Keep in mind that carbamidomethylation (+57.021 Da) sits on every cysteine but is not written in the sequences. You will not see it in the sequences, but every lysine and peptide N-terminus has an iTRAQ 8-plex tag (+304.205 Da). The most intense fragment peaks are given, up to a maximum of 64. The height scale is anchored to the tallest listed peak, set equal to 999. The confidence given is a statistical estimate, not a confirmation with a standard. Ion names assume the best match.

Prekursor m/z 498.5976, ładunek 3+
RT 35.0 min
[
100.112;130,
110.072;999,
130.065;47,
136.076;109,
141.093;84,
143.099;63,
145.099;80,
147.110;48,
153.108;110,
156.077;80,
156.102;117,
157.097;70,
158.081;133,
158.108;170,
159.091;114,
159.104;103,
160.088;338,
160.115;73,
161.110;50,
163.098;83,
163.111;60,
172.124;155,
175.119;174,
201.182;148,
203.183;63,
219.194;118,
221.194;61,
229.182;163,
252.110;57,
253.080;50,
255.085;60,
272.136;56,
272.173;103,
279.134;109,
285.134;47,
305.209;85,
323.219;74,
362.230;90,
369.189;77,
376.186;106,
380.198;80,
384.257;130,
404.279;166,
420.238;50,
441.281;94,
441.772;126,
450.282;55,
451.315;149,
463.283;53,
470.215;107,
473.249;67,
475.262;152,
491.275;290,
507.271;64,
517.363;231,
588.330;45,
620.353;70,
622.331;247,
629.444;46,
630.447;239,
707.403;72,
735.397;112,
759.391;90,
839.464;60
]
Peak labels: 110.072 (imm H); 175.119 (y1); 272.136 (y2-NH3); 380.198 (y6^2+); 463.283 (a2); 475.262 (y4); 491.275 (b2); 588.330 (b3); 622.331 (y5); 707.403 (a4); 735.397 (b4); 759.391 (y6)
Likeliest peptide: GEPFHFSVNR
Reliability: 99%
Modified residues: only the fixed ones
Molecular formula: C61[13C]7H100N19[15N]O18
Mass error: -1.3 ppm
From protein: Alpha glucosidase (glu, Q9NFY8)
Protein positions: 152-161
Taxon: Penaeus vannamei
Observed mass: 1492.771 Da

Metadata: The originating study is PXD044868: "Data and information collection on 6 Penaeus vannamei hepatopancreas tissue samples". The sample was obtained from Penaeus vannamei. Recorded for this sample: material: hepatopancreas; treatment: white spot syndrome virus infection; time: 12 h post infection. Digest: trypsin. Mass spectrometer used: Q Exactive HF.